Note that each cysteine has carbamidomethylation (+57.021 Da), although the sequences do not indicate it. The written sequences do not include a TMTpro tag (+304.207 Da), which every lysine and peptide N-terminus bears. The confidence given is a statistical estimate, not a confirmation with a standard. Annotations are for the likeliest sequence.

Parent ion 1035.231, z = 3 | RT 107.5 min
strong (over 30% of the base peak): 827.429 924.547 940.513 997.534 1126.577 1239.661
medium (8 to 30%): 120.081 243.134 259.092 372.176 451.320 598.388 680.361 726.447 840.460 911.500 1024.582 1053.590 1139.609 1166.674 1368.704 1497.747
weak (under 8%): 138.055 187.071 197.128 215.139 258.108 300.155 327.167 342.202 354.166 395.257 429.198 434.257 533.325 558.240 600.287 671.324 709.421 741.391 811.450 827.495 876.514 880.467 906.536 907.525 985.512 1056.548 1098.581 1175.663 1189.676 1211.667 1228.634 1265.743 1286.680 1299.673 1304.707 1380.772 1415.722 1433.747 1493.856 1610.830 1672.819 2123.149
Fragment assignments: 451.320 -> y1, 598.388 -> y2, 726.447 -> y3, 827.495 -> y4, 924.547 -> y5, 1053.590 -> y6, 1166.674 -> y7, 1265.743 -> y8, 1380.772 -> y9, 1493.856 -> y10, 434.257 -> b1, 533.325 -> b2, 680.361 -> b3, 827.429 -> b4, 940.513 -> b5, 997.534 -> b6, 1126.577 -> b7, 1239.661 -> b8, 1368.704 -> b9, 1497.747 -> b10, 1610.830 -> b11, 709.421 -> y3-NH3, 906.536 -> y5-H2O, 907.525 -> y5-NH3, 876.514 -> b5-CH4SO, 1175.663 -> b8-CH4SO, 1304.707 -> b9-CH4SO, 1433.747 -> b10-CH4SO, 1098.581 -> a7, 1211.667 -> a8, 187.071 -> int(GE), 215.139 -> int(EI-CO), 243.134 -> int(EI), 259.092 -> int(EE), 300.155 -> int(LGE), 327.167 -> int(PTQ), 342.202 -> int(ILD), 354.166 -> int(EIE-H2O), 372.176 -> int(EIE), 429.198 -> int(GEIE), 120.081 -> Imm-F
Likeliest peptide: EVM[Oxidation]FLGEIEEILDVIEPTQFK, 0.99
PTMs: oxidation on M3
Theoretical neutral mass: 3102.6696 Da
Matched intensity: 84%
Bonds covered: 20 of 20
Protein match: Serine/threonine-protein phosphatase 2A 56 kDa regulatory subunit (Ppp2r5a, D3ZDI7)
Position in protein: 326-346
Neutral mass: 3102.671 Da

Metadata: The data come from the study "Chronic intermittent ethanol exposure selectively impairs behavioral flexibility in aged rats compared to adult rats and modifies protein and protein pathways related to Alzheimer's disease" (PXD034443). Source species: Rattus norvegicus. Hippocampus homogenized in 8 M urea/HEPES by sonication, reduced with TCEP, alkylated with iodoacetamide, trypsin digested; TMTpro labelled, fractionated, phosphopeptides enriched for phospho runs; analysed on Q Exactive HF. Sample details: material: hippocampus; time: young adult (8 weeks old at start); tmt mix: ethanol gavage and water gavage rats; fraction: 24. enzyme=trypsin. The instrument was Q Exactive HF.